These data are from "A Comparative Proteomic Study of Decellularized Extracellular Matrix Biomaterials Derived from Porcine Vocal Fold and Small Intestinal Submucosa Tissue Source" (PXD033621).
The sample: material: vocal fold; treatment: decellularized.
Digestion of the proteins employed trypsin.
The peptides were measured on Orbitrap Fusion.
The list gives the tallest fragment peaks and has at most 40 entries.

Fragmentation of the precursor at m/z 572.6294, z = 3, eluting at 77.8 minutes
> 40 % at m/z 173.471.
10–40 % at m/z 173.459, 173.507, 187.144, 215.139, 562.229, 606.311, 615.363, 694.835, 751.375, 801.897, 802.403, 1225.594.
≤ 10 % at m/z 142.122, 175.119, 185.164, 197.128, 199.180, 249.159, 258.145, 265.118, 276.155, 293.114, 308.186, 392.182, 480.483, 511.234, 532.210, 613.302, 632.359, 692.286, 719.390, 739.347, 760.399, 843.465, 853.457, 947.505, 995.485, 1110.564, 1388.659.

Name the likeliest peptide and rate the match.
* ITLYDYDLLSKDEK (very strong, 99%)

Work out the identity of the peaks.
187.144 is a2; 197.128 is b2-18; 215.139 is b2; 258.145 is y2-18; 276.155 is y2; 392.182 is int LYD; 606.311 is b5; 613.302 is y10^2+; 694.835 is y11^2+; 719.390 is y6; 751.375 is y12^2+; 801.897 is y13^2+; 802.403 is y13^2+ M+1; 947.505 is y8; 1110.564 is b9; 1225.594 is y10; 1388.659 is y11

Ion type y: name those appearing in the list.
y2, y6, y8, y10, y11, y12 and y13.

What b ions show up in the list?
b2, b5 and b9.

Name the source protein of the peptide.
Dysferlin (A0A8D0WS70), residues 1700 to 1713; it is shared, with other genes numbering 69.

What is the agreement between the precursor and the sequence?
The calculated m/z is 572.6295, so the error is -0.1 ppm.